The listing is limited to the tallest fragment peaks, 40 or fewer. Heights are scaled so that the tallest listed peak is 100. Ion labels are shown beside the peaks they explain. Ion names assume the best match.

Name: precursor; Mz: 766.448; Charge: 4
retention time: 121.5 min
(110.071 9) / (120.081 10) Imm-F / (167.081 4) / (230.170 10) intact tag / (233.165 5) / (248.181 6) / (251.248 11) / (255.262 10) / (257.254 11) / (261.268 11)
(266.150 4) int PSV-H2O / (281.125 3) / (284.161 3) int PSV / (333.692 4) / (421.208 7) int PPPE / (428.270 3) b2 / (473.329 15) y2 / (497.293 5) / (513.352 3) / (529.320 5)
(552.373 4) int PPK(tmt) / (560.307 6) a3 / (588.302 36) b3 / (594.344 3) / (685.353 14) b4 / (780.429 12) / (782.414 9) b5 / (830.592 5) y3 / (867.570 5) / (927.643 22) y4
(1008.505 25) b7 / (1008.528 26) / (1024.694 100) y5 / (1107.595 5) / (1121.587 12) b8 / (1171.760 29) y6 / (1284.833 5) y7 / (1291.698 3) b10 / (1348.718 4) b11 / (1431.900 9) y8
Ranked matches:
1. (tmt)-PTC(cam)PPPELLGGPSVFIFPPK(tmt)PK(tmt) 0.99
Mods: a TMT 6/10/11-plex tag on the N-terminus, carbamidomethylation on C3, a TMT 6/10/11-plex tag on K20 and a TMT 6/10/11-plex tag on K22
Molecular formula: C138[13C]12H235N28[15N]3O34S
Measured neutral mass: 3061.763 Da

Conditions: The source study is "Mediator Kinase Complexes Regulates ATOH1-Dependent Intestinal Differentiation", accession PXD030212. The origin of the sample is Mus musculus. Experimental condition: material: small intestinal organoids. For digestion, trypsin was used. Instrument of acquisition: Orbitrap Exploris 480.